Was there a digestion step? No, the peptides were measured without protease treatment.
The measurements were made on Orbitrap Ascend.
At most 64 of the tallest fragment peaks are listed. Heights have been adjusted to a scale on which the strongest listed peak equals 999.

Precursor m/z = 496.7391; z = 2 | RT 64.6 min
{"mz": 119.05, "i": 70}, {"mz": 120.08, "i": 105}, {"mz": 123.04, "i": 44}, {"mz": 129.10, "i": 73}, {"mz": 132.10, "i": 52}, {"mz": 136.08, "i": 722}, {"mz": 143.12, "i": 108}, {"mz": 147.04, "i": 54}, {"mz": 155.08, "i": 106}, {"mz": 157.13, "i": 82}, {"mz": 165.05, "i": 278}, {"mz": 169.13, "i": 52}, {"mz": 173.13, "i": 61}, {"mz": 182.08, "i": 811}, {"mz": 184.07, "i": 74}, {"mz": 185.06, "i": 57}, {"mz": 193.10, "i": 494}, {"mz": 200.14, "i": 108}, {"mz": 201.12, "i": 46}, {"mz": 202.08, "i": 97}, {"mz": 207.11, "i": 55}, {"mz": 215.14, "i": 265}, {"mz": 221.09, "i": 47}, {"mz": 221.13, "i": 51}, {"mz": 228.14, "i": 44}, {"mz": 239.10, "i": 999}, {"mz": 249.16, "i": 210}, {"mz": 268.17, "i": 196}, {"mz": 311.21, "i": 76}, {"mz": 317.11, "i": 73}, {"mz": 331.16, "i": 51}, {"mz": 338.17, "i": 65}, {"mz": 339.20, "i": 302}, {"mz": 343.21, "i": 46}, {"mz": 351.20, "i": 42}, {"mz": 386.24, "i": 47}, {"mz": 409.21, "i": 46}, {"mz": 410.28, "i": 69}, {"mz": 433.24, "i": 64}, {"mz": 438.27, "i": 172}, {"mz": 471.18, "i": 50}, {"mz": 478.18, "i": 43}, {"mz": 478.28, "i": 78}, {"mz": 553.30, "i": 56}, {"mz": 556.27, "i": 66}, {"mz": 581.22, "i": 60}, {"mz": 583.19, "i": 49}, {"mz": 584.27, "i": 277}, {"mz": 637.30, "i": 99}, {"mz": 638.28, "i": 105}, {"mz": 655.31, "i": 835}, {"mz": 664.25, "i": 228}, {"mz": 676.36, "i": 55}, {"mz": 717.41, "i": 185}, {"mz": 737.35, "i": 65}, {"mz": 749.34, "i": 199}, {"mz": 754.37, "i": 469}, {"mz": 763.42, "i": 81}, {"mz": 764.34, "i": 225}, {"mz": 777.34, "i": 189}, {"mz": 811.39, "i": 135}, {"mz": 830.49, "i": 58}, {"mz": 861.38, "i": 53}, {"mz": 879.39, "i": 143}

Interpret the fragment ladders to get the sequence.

A neutral mass of 991.464 Da follows from the precursor at m/z 496.7391 with charge 2+.

Starting from water plus a proton (19.018), the y series reads from the C-terminus:
y1 182.08: +163.06 = Y
y2 239.10: +57.02 = G
y3 338.17: +99.07 = V
y4 409.21: +71.04 = A
y 676.36: +267.15 = a stretch of undetermined residues
Difference between MH+ and the last y ion: 316.11 = a stretch of undetermined residues

b series (read from the N-terminus; start 1.007, a proton):
b2 202.08: +201.07 = possibly N + S
b3 317.11: +115.03 = D
b5 471.18: +154.07 = possibly G + P
b6 584.27: +113.09 = L/I
b7 655.31: +71.04 = A
b8 754.37: +99.06 = V
b9 811.39: +57.02 = G
Gap from the last b ion to MH+ - H2O: 163.07 = Y

What the steps support is [201.07]D[154.07]LAVGY; they leave the rest open. Read L as L or I.

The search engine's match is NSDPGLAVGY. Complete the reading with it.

201.07 = NS (calculated 201.075)
154.07 = PG (calculated 154.074)
Whole peptide: calculated 991.461 Da, measured 991.464.

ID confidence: 0.99
Peak identities: {"y1": 182.08, "y2": 239.10, "y3": 338.17, "y4": 409.21, "y7": 676.36, "b2": 202.08, "b3": 317.11, "b5": 471.18, "b6": 584.27, "b7": 655.31, "b8": 754.37, "b9": 811.39, "y2-H2O": 221.09, "b2-H2O": 184.07, "b2-NH3": 185.06, "b7-H2O": 637.30, "b7-NH3": 638.28, "b8-NH3": 737.35, "a6": 556.27, "internal-PG": 155.08, "internal-AVG": 228.14, "internal-PGL": 268.17, "internal-PGLA": 339.20, "internal-PGLAV": 438.27, "imm Y": 136.08}